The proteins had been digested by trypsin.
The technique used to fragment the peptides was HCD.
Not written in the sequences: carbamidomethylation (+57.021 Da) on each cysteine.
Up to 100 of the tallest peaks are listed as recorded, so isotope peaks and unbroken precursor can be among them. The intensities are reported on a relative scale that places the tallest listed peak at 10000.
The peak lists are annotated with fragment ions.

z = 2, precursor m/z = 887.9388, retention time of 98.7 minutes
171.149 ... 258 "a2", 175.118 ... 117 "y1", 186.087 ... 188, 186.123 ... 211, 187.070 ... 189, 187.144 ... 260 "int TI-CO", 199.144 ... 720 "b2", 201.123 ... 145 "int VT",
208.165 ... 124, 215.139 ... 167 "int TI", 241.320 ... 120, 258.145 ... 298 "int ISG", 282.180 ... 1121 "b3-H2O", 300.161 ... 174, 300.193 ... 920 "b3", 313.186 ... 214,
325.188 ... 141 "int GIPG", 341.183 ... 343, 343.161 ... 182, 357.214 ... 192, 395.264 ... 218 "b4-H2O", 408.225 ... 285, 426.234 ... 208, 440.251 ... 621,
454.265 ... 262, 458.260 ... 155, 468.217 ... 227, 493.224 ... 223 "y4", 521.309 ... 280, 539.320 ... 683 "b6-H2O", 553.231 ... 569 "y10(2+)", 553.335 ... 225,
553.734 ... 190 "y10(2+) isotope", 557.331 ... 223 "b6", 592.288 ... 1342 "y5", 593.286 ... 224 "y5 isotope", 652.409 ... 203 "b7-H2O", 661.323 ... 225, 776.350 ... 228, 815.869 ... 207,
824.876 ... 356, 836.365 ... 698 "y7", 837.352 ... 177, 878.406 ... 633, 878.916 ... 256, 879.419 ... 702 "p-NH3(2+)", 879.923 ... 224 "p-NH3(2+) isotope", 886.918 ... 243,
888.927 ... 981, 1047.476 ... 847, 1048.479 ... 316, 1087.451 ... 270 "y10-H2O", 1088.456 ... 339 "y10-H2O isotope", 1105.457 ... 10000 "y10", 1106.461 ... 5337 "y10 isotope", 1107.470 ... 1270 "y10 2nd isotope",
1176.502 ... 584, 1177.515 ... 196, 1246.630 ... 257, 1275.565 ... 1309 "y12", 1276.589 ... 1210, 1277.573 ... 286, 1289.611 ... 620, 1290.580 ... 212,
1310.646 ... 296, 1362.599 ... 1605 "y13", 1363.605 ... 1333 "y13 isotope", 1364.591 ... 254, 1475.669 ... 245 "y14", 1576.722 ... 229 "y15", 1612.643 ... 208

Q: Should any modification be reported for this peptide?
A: No reportable modification.

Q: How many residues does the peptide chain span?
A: Length: 17 residues.

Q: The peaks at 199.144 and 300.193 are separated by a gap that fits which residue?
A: Gap 101.049: threonine (T), residue mass 101.048.

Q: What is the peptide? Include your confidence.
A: VVTISGIPGDEDVGTCR (prob. 99%)

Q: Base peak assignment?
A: mz=1105.457; ion=y10; description=the last 10 residues (PGDEDVGTCR), charge 1+

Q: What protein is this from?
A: Putative fibronectin type III domain protein (Bd2866, Q6MJB5, Bdellovibrio bacteriovorus), residues 488 to 504.